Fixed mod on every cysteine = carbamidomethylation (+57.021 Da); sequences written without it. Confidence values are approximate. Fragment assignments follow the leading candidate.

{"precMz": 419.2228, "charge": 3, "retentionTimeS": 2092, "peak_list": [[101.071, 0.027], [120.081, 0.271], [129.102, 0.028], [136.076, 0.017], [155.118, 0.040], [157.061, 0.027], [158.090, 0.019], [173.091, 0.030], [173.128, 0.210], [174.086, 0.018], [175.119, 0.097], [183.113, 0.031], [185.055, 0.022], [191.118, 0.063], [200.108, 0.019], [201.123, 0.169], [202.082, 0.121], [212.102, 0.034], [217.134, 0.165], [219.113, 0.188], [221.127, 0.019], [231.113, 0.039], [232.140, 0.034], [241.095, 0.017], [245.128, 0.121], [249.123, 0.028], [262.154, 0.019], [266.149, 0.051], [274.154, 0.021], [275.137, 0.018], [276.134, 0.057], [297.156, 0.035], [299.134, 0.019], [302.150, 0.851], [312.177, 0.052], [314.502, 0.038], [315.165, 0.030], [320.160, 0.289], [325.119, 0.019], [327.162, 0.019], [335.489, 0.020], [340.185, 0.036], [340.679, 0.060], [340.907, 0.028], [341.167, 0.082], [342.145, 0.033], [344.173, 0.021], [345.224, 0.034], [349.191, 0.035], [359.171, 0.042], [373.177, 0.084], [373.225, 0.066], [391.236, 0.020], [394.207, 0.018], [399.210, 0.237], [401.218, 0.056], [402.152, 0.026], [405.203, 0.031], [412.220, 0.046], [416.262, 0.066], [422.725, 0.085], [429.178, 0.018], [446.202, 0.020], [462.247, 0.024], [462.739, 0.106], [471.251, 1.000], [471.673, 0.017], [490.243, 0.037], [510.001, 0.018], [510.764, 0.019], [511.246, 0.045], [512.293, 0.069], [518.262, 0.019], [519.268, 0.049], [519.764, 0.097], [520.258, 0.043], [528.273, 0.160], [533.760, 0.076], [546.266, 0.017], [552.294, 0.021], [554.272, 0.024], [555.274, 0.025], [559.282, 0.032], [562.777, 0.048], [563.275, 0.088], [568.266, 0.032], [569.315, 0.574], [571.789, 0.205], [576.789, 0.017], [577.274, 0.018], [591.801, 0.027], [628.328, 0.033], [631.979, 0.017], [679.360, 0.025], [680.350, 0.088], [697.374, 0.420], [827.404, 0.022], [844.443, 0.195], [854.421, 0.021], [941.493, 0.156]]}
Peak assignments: 175.119: y1+ +R | 312.177: y2+ +H | 399.210: y3+ +S | 200.108: y3++ | 512.293: y4+ +L | 569.315: y5+ +G | 697.374: y6+ +Q | 349.191: y6++ | 844.443: y7+ +F | 422.725: y7++ | 941.493: y8+ +P | 471.251: y8++ | 314.502: y8+++ | 528.273: y9++ +N | 571.789: y10++ +S | 201.123: b2+ +IS | 315.165: b3+ +N | 412.220: b4+ +P | 559.282: b5+ +F | 158.090: y1-NH3+ | 552.294: y5-NH3+ | 679.360: y6-H2O+ | 680.350: y6-NH3+ | 340.185: y6-H2O++ | 340.679: y6-NH3++ | 462.247: y8-H2O++ | 462.739: y8-NH3++ | 519.268: y9-H2O++ | 519.764: y9-NH3++ | 563.275: y10-NH3++ | 183.113: b2-H2O+ | 297.156: b3-H2O+ | 394.207: b4-H2O+ | 173.128: a2+ | 628.328: p++ | 174.086: internal SN-CO | 202.082: internal SN | 212.102: internal NP | 217.134: internal PF-CO | 245.128: internal PF | 276.134: internal FQ | 299.134: internal SNP | 359.171: internal NPF | 446.202: internal SNPF | 101.071: Imm-Q | 120.081: Imm-F
Candidate: ISNPFQGLSHR
Probability correct: 99%
Modifications: none | Calculated mass: 1254.6469 Da | Precursor mass error: -0.3 ppm | Intensity explained: 65% | Observed mass: 1254.647 Da | Stretches of unproven order: none

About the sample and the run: The sample: run type: standard. Acquired with HCD fragmentation. Origin: chemical peptide synthesis.